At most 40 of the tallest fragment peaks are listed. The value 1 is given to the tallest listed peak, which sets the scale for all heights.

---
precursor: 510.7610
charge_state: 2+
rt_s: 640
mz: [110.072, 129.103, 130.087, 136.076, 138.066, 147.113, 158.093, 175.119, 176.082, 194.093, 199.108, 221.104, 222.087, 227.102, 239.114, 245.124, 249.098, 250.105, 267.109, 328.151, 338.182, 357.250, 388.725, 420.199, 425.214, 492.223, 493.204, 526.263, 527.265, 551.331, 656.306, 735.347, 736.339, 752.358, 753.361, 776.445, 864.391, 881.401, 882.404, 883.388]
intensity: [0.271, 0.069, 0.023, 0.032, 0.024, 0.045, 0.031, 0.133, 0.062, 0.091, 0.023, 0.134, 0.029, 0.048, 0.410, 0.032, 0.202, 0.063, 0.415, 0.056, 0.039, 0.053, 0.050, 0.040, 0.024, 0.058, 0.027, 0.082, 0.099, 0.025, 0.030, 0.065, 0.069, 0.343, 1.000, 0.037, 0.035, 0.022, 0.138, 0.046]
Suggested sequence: EDPQGHPLK (90%)
Mods: none
Elemental formula: C44H69N13O15
Theoretical neutral mass: 1019.5036 Da
Precursor mass error: +3.8 ppm
Matched intensity: 13%
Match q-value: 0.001
Stretches of unproven order: E1-D2, P3-Q4, G5-H6, P7-L8
Annotated peaks: 147.113 y1, 357.250 y3, 551.331 y5, 776.445 y7, 388.725 y7^2+, 129.103 y1-18, 130.087 y1-17, 110.072 immonium H
Probable co-eluting peptide: HEPETYSR, charge 2, m/z 509.73; its peaks: 175.119 y1, 267.109 b2, 425.214 y3, 493.204 b4, 526.263 y4, 752.358 y6, 881.401 y7

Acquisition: The origin of the sample is Moorella thermoacetica ATCC 39073. Recorded for this sample: strain: ATCC 39073. Proteins were digested with trypsin. Spectra were acquired by HCD fragmentation; the instrument was Orbitrap Fusion Lumos.